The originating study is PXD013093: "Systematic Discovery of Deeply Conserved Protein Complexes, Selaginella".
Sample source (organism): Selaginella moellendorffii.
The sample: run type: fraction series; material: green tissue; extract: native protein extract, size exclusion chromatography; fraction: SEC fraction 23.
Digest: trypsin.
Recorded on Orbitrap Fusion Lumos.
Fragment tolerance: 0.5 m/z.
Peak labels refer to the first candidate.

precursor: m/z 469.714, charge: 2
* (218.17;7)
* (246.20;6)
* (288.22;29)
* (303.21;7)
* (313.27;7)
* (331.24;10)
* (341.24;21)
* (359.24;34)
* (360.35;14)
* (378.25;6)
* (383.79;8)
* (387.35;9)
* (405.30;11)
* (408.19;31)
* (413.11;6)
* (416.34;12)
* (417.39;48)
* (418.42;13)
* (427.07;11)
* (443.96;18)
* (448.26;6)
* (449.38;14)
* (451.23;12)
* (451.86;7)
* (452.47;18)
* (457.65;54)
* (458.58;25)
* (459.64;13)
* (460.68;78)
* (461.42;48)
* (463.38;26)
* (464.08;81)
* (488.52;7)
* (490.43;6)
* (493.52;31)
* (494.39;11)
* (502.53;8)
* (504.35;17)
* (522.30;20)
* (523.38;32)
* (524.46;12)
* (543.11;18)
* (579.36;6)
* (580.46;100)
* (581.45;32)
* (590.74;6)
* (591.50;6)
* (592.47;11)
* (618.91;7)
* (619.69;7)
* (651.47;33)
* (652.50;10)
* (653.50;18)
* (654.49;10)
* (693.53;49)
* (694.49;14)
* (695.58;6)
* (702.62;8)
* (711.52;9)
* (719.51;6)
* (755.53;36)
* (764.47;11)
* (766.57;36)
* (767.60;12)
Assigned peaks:
ion	m/z
y3 +ELR	417.39
y4 +Y	580.46
y5 +A	651.47
y6 +D	766.57
y6²⁺	383.79
b3 +GDD	288.22
b4 +A	359.24
b5 +Y	522.30
b7 +EL	764.47
b4-H2O	341.24
b5-H2O	504.35
a4	331.24
p-H2O²⁺	460.68
y3 M+1	418.42
y4 M+1	581.45
y5 M+1	652.50
y6 M+1	767.60
Peptide call: GDDAYELR
Confidence: almost certain
Other possibilities: none found
Modified residues: none | Formula: C39H59N11O16 | Explained intensity: 40% | Bonds covered: 5 of 7 | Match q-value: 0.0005 | From protein: Trafficking protein particle complex subunit (SELMODRAFT_152815, D8S611) | Position in protein: 160-167 | Protein's organism: Selaginella moellendorffii | Observed mass: 937.413 Da